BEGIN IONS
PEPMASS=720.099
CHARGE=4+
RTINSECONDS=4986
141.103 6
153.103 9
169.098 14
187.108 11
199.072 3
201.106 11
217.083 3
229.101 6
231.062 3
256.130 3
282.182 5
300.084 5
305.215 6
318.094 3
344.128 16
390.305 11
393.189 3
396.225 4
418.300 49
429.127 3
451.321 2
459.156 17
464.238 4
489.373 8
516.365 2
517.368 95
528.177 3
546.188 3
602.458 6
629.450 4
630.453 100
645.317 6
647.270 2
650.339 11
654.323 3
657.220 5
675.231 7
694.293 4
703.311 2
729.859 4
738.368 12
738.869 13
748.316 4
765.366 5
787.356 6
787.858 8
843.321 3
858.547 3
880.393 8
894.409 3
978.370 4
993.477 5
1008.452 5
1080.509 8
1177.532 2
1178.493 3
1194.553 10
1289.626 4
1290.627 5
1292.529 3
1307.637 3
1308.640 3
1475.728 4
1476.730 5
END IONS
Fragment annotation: y2 +PA = 187.108, y5 +RHS(+79.97) = 647.270, y6 +T = 748.316, y8 +DD = 978.370, y10 +SL = 1178.493, y11 +N = 1292.529, y12++ +L = 703.311, y14++ +PA = 787.356, b1 +(+304.21)-L = 418.300, b2 +V = 517.368, b3 +L = 630.453, b5 +PM = 858.547, y2-H2O = 169.098, y3-H3PO4 = 256.130, y4-H3PO4 = 393.189, y6-H3PO4 = 650.339, y7-H3PO4 = 765.366, y8-H3PO4 = 880.393, y9-H3PO4 = 993.477, y10-H3PO4 = 1080.509, y11-H3PO4 = 1194.553, y12-H3PO4 = 1307.637, y12-H3PO4++ = 654.323, y14-H3PO4 = 1475.728, y14-H3PO4++ = 738.368, a1 = 390.305, a2 = 489.373, a3 = 602.458, internal-SE-H2O = 199.072, internal-PM-CO = 201.106, internal-SE = 217.083, internal-PM = 229.101, internal-DD = 231.062, internal-PAL = 282.182, internal-DDS-H2O = 300.084, internal-DDS = 318.094, internal-PMD = 344.128, internal-PALN = 396.225, internal-PMDD = 459.156, internal-PMDDS = 546.188, internal-PMDDSE = 675.231, intact tag = 305.215, y14-H3PO4++ isotope = 738.869, y14++ isotope = 787.858, y12-H3PO4 isotope = 1308.640, y14-H3PO4 isotope = 1476.730
Call: (+304.21)-LVLPMDDSEPALNSLDDTRHS(+79.97)PA
P(correct): 98%
Also possible: none
Molecular formula: C113[13C]7H195N30[15N]2O45PS
Calculated mass: 2876.3588 Da
Intensity explained: 87%
Bond coverage: 12 of 22
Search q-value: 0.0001
Protein: Sodium/hydrogen exchanger 6 (Slc9a6, A1L3P4)
Location: 680-702
Organism: Mus musculus
Neutral mass: 2876.367 Da

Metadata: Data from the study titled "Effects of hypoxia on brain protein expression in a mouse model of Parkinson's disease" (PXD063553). Sample: Mus musculus. Recorded for this sample: strain: C57BL/6J; material: substantia nigra; extract: phosphopeptide enrichment (Fe-NTA); method: TMTpro multiplex, Orbitrap LC-MS/MS; mixed conditions: alpha-synuclein monomer or preformed fibril injection, normoxia (21% oxygen) or hypoxia (11% oxygen). Digestion protease: trypsin. Fragmentation was carried out by HCD.